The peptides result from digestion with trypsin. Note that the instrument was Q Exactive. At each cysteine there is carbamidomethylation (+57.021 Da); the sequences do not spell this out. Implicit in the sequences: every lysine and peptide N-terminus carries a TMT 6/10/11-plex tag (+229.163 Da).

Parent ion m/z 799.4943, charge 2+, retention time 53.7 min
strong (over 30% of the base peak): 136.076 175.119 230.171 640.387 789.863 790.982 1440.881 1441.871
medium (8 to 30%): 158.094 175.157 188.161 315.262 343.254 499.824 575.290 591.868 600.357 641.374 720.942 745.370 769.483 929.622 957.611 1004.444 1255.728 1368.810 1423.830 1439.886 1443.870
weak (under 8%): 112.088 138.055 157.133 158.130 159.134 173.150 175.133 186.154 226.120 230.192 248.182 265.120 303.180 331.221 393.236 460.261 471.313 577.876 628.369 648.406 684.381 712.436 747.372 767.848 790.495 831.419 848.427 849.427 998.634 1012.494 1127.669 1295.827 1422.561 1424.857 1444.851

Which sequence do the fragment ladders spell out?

In neutral form, the 2+ precursor at m/z 799.4943 has a mass of 1596.974 Da.

y series | from C-terminus | start H2O + H+ (19.018):
y1 175.119: +156.101 = R
y2 303.180: +128.061 = Q
y ion 641.374: +338.194 = a stretch of undetermined residues
y ion 998.634: +357.260 = K(+229.16)
y ion 1127.669: +129.035 = E
y ion 1255.728: +128.059 = Q
From the last y ion up to MH+: 342.25 = L/I with the terminal +229.16

b ions, from the N-terminus, starting at a proton (1.007):
b1 343.254: +342.247 = L/I with the terminal +229.16
b2 471.313: +128.059 = Q
b3 600.357: +129.044 = E
b4 957.611: +357.254 = K(+229.16)

These singly charged ions give only part of the sequence: LQEK(338.194 Da)QR. Read L as L or I.

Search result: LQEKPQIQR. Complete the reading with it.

338.194: PQI, 338.195 by calculation
Calculated mass 1596.972 Da; observed 1596.974 Da.

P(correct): 0.99
Fragment annotation: 175.119 (y1 +R), 303.180 (y2 +Q), 641.374 (y5 +PQI), 998.634 (y6 +K), 499.824 (y6^2+), 1127.669 (y7 +E), 1255.728 (y8 +Q), 628.369 (y8^2+), 343.254 (b1 +L), 471.313 (b2 +Q), 600.357 (b3 +E), 957.611 (b4 +K), 591.868 (b6^2+ +PQ), 1295.827 (b7 +I), 648.406 (b7^2+), 712.436 (b8^2+ +Q), 158.094 (y1-NH3), 315.262 (a1), 929.622 (a4), 790.495 (prec-H2O^2+), 790.982 (prec-NH3^2+), 112.088 (Imm-R-NH3), 230.171 (whole tag)